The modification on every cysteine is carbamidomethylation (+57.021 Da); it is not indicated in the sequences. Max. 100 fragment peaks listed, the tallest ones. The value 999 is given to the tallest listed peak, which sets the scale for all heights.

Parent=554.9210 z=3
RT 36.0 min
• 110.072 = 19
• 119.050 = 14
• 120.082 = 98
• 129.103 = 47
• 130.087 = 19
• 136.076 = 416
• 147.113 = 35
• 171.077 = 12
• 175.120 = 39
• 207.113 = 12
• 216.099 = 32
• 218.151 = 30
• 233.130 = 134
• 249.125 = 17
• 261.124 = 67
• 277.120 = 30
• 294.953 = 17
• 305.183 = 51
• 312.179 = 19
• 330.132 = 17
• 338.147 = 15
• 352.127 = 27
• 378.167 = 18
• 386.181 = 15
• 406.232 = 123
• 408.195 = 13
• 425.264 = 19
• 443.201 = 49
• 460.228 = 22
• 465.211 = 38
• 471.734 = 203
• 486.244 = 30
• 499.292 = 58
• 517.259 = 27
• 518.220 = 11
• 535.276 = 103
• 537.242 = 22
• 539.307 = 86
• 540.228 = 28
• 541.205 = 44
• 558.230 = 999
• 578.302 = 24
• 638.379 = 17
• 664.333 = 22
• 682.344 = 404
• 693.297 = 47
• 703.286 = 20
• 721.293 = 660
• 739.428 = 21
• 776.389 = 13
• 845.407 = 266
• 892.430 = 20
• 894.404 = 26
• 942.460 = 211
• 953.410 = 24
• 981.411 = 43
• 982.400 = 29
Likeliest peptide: RDNGDYPYFETSAK, probability 0.99
Chemical formula: C73H103N19O26 | Calculated monoisotopic mass: 1661.7322 Da | Intensity explained: 86% | Protein match: Ras-related protein Rab-9A (RAB9A, P51151) | Species: Homo sapiens | Order not shown by the fragments: R1-N3
Marked peaks: immonium F = 120.08, y1-H2O+ = 129.10, y1-NH3+ = 130.09, immonium Y = 136.08, y1+ = 147.11, y2+ = 218.15, int. YP-CO = 233.13, int. FE-CO = 249.13, int. YP = 261.12, int. FE = 277.12, y3+ = 305.18, int. FET = 378.17, b3+ = 386.18, y4+ = 406.23, int. PYF = 408.20, b4+ = 443.20, y8++ = 471.73, y5-H2O+ = 517.26, y5+ = 535.28, b5-NH3+ = 541.21, b5+ = 558.23, y6-H2O+ = 664.33, y6+ = 682.34, a6+ = 693.30, b6-H2O+ = 703.29, b6+ = 721.29, y7+ = 845.41, y8+ = 942.46, a8+ = 953.41, b8+ = 981.41

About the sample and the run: Sample source (organism): Homo sapiens. Tandem mass spectra were obtained by HCD.